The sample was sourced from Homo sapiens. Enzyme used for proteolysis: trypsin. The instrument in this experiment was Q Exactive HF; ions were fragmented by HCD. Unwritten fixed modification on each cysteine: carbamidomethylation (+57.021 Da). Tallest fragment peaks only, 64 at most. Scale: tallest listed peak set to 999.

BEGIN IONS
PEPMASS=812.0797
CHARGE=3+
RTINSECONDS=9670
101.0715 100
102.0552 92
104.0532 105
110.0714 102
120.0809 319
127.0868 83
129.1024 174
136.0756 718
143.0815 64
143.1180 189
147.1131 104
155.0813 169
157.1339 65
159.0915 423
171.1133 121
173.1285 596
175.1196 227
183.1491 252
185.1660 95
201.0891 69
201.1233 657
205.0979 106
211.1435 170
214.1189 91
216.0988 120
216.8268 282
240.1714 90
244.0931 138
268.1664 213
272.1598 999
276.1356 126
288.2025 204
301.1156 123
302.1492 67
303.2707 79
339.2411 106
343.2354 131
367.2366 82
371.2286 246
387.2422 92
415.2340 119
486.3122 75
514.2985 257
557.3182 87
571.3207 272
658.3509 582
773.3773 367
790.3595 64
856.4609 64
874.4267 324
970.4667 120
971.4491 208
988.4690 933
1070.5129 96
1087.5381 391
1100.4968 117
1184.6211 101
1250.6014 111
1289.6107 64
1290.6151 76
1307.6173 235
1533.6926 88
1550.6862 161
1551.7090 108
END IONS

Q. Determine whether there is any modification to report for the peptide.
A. No modifications to list.

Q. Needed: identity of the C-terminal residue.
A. Arginine (R).

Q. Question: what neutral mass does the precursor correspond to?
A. Neutral mass = 3 × (m/z − 1.00728) = 2433.217 Da.

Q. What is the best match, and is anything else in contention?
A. SIAVFGPIVNEGYVNTDSGPELR
Match confidence: 99%

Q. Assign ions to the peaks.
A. 175.1196 [y1]; 288.2025 [y2]; 514.2985 [y4]; 571.3207 [y5]; 658.3509 [y6]; 773.3773 [y7]; 874.4267 [y8]; 988.4690 [y9]; 1087.5381 [y10]; 1250.6014 [y11]; 1307.6173 [y12]; 201.1233 [b2]; 272.1598 [b3]; 371.2286 [b4]; 1184.6211 [b12]; 970.4667 [y9-18]; 971.4491 [y9-17]; 1070.5129 [y10-17]; 1289.6107 [y12-18]; 1533.6926 [y14-17]; 173.1285 [a2]; 343.2354 [a4]; 127.0868 [int GP-28]; 143.1180 [int AV-28]; 155.0813 [int GP]; 171.1133 [int AV]; 183.1491 [int PI-28]; 205.0979 [int FG]; 211.1435 [int PI]; 214.1189 [int VN]; 216.0988 [int NT]; 244.0931 [int NE]; 268.1664 [int GPI]; 301.1156 [int NEG]; 302.1492 [int FGP]; 367.2366 [int GPIV]; 415.2340 [int FGPI]; 102.0552 [immonium E]; 120.0809 [immonium F]; 136.0756 [immonium Y]; 1290.6151 [y12-18+i]